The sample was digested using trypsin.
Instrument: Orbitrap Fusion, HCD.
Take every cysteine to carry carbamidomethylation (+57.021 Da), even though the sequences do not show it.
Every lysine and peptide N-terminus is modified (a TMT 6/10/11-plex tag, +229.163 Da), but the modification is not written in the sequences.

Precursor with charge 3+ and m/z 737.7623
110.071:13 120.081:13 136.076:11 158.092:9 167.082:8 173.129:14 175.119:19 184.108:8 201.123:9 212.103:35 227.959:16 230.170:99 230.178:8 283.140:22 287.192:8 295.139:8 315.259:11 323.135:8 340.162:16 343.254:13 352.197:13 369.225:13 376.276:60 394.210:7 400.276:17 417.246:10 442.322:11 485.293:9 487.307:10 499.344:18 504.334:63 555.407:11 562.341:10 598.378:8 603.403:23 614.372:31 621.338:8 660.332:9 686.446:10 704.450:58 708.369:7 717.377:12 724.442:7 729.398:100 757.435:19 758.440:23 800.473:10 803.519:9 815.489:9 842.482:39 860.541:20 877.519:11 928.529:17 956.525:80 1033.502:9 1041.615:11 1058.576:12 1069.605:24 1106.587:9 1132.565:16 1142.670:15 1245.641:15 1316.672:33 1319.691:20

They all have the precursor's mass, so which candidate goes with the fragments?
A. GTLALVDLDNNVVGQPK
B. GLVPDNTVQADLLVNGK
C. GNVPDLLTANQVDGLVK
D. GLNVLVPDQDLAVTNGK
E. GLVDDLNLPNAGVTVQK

E fits best. b and y ion matches: 2 for A, 4 for B, 2 for C, 3 for D and 15 for E.

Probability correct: 0.99
Marked peaks: 376.276 [y1] | 504.334 [y2] | 603.403 [y3] | 704.450 [y4] | 803.519 [y5] | 860.541 [y6] | 1142.670 [y9] | 287.192 [b1] | 400.276 [b2] | 499.344 [b3] | 614.372 [b4] | 729.398 [b5] | 842.482 [b6] | 956.525 [b7] | 1069.605 [b8] | 487.307 [y2-NH3] | 686.446 [y4-H2O] | 928.529 [a7] | 1041.615 [a8] | 173.129 [int. VT-CO] | 184.108 [int. PN-CO] | 201.123 [int. VT] | 212.103 [int. PN] | 283.140 [int. PNA] | 340.162 [int. PNAG] | 230.170 [cleaved tag]